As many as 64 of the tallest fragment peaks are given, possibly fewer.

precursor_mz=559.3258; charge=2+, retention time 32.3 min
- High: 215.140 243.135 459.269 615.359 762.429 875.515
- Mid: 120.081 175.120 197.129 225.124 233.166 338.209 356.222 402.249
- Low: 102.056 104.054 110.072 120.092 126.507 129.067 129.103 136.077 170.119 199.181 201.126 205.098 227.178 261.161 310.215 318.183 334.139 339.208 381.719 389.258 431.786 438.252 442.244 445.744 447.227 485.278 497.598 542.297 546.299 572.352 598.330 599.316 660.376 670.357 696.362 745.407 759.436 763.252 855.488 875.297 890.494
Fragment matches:
- y1 +R, 175.120
- y4 +GGI, 402.249
- y5 +G, 459.269
- y7 +GV, 615.359
- y8 +F, 762.429
- y8 2+, 381.719
- y9 +I, 875.515
- b2 +EI, 243.135
- b3 +I, 356.222
- y5-NH3, 442.244
- y7-NH3, 598.330
- y8-NH3, 745.407
- b2-H2O, 225.124
- b3-H2O, 338.209
- b4-H2O, 485.278
- b5-H2O, 542.297
- a1, 102.056
- a2, 215.140
- int(II-CO), 199.181
- int(FG), 205.098
- int(II), 227.178
- int(IF-CO), 233.166
- int(IF), 261.161
- int(IFG), 318.183
- immonium F, 120.081
First choice: EIIFGVGGGIR [firm, 99%]
Mods: none | Calculated mass: 1116.6291 Da | Residues whose order the peaks leave open: E1-I2, G5-V6, G8-I10

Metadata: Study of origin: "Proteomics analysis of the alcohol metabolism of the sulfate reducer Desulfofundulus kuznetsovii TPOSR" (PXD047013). The sample originates from Desulfofundulus sp. TPOSR. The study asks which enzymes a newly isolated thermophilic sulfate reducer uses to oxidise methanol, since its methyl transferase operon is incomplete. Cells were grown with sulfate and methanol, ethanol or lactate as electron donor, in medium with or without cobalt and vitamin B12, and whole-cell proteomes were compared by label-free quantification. Sample conditions: strain: TPOSR (DSM 110707); genome: GCF_011393055.1; material: cells; treatment: lactate (20 mM) as electron donor; time: mid-exponential phase. The peptides result from digestion with trypsin. Which instrument and fragmentation? Orbitrap Exploris 480 and HCD.